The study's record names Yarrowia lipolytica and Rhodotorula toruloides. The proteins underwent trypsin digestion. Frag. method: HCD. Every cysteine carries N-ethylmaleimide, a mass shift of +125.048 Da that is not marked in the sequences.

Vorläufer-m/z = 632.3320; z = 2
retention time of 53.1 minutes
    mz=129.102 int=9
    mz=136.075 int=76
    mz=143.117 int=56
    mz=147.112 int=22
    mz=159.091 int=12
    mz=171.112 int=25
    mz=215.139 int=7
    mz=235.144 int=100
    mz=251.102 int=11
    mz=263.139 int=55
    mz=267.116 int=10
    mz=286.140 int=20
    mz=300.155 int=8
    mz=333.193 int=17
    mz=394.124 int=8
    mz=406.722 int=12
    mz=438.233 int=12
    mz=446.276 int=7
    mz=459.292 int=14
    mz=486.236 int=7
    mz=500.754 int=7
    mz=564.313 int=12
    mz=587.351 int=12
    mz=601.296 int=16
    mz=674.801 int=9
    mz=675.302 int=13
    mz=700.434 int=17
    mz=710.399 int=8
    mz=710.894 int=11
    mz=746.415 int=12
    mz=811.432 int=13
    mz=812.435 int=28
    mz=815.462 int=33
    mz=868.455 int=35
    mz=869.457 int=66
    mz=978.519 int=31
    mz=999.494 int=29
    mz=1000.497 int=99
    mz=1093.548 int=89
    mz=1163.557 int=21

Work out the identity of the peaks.
147.112 (y1) | 459.292 (y4) | 587.351 (y5) | 700.434 (y6) | 815.462 (y7) | 978.519 (y8) | 1093.548 (y9) | 171.112 (b2) | 286.140 (b3) | 129.102 (y1-18) | 143.117 (a2) | 394.124 (internal DYD) | 136.075 (Imm-Y)

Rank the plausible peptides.
AVDYDLQAQLK - high

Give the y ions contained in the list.
y1, y4, y5, y6, y7, y8 and y9.

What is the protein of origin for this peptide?
ATP synthase subunit d, mitochondrial (AAT19DRAFT_14912, A0A2T0A9B8, Rhodotorula toruloides), residues 75 to 85; it is shared, with other genes numbering 3.